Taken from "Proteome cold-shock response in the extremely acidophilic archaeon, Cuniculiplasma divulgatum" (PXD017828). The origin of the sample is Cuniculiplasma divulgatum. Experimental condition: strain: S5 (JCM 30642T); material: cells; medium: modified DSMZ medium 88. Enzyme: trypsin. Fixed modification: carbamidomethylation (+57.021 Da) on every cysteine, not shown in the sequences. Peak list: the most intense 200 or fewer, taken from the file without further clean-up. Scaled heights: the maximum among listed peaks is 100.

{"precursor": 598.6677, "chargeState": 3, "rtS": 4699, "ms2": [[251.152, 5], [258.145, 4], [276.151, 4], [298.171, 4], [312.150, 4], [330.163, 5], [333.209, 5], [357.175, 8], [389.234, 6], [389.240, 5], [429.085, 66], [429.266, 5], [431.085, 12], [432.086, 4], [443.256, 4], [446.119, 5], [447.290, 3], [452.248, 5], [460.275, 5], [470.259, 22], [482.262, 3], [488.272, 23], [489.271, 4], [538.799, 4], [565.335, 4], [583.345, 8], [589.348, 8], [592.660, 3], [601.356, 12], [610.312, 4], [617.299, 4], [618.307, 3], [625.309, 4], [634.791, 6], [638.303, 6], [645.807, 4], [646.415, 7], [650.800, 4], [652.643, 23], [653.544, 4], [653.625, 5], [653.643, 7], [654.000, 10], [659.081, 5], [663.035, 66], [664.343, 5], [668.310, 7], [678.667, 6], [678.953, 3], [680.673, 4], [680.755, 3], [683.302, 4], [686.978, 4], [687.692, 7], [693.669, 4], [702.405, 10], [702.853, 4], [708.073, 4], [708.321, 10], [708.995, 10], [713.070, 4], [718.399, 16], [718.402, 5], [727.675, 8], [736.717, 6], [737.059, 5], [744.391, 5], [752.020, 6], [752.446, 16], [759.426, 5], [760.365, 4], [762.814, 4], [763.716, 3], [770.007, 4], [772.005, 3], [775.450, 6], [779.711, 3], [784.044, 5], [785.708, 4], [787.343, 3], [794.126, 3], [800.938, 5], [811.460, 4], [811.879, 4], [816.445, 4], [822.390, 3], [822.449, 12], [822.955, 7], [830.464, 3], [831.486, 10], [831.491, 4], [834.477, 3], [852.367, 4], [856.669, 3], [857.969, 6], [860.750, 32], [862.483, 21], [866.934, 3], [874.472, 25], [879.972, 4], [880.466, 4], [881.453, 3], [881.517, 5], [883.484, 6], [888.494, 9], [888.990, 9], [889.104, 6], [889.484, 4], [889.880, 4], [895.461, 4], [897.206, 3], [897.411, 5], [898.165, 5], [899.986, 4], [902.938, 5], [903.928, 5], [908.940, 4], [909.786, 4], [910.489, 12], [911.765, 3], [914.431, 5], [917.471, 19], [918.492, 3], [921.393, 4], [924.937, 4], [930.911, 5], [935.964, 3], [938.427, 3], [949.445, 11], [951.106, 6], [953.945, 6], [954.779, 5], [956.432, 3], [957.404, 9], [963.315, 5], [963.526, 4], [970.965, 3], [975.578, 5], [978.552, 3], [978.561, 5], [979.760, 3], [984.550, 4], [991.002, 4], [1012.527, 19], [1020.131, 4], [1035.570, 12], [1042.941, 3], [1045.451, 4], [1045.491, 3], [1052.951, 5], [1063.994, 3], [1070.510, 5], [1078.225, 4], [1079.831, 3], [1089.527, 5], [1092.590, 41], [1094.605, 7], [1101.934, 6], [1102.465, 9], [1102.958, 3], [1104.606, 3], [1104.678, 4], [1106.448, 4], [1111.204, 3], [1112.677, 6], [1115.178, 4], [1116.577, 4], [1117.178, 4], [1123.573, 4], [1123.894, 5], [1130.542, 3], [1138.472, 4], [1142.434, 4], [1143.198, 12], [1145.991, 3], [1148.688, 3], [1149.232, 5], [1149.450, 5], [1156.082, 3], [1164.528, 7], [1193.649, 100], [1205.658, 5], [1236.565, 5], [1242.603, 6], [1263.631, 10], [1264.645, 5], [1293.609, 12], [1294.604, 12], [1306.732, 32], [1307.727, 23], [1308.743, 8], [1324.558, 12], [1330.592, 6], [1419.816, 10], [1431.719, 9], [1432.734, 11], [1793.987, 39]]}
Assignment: TATTLITGGFIESIIEK (very strong, 99%)
Mods: none
Formula: C81H136N18O27
Intensity explained: 28%
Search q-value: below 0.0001
Precursor neutral mass: 1792.981 Da
Peaks accounted for:
1193.649	y(11)
1092.590	y(10)
1793.987	parent
1306.732	y(12)
1307.727	y(12) 13C
488.272	b(5)
470.259	b(5)-H2O
718.399	y(6)
601.356	b(6)
1035.570	y(9)
1419.816	y(13)
831.486	y(7)
702.405	b(7)
589.348	y(5)
357.175	b(4)-H2O
583.345	b(6)-H2O
460.275	a(5)
1205.658	b(12)
759.426	b(8)
978.561	y(8)
389.240	y(3)
811.460	y(15)++
276.151	y(2)
816.445	b(9)
963.526	b(10)
258.145	y(2)-H2O
489.271	b(5) 13C
592.660	parent-H2O+++